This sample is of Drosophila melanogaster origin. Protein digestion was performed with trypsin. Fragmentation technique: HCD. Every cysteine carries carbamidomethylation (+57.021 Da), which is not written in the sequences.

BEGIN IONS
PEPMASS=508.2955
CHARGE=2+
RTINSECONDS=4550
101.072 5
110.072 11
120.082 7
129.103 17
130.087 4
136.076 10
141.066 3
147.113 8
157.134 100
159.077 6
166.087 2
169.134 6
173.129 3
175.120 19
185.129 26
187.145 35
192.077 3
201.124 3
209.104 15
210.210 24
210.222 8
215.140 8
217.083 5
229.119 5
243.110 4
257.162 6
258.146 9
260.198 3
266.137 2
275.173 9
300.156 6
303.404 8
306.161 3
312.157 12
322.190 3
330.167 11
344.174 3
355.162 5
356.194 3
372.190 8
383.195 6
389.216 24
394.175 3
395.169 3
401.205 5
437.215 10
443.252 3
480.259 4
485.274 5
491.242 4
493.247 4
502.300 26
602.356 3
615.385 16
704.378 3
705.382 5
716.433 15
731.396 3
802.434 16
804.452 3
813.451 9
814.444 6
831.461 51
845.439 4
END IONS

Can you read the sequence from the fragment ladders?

A neutral mass of 1014.576 Da follows from the precursor at m/z 508.2955 with charge 2+.

y series read C-terminus first; origin at water plus a proton (19.018):
y1 147.113: +128.095 = K
y2 275.173: +128.060 = Q
y3 389.216: +114.043 = N
y4 502.300: +113.084 = L/I
y5 615.385: +113.085 = L/I
y6 716.433: +101.048 = T
y7 831.461: +115.028 = D
The whole peptide (MH+) lies 184.12 above the last y ion, matching maybe A + L/I; order not shown

b ladder, read from the N-terminal end, beginning with a proton (1.007):
b2 185.129: +184.122 = maybe A + L/I; order not shown
b3 300.156: +115.027 = D
b4 401.205: +101.049 = T

The steps fix <gap 184.122>DTLLNQK, where a mass stands for residues that they leave open. Read L as L or I.

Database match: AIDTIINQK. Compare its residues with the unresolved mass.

AI accounts for the 184.122 gap (calc. 184.121).
Calculated mass 1014.571 Da; observed 1014.576 Da.

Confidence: very high
What each peak is: 147.113: y1+ | 275.173: y2+ | 389.216: y3+ | 502.300: y4+ | 615.385: y5+ | 716.433: y6+ | 831.461: y7+ | 185.129: b2+ | 300.156: b3+ | 401.205: b4+ | 129.103: y1-H2O+ | 130.087: y1-NH3+ | 257.162: y2-H2O+ | 258.146: y2-NH3+ | 372.190: y3-NH3+ | 485.274: y4-NH3+ | 813.451: y7-H2O+ | 383.195: b4-H2O+ | 157.134: a2+ | 187.145: TI-CO internal | 201.124: ID-CO internal | 215.140: TI internal | 217.083: DT internal | 229.119: ID internal | 243.110: NQ internal | 312.157: IDT-H2O internal | 330.167: IDT internal | 356.194: INQ internal | 443.252: IDTI internal | 101.072: immonium Q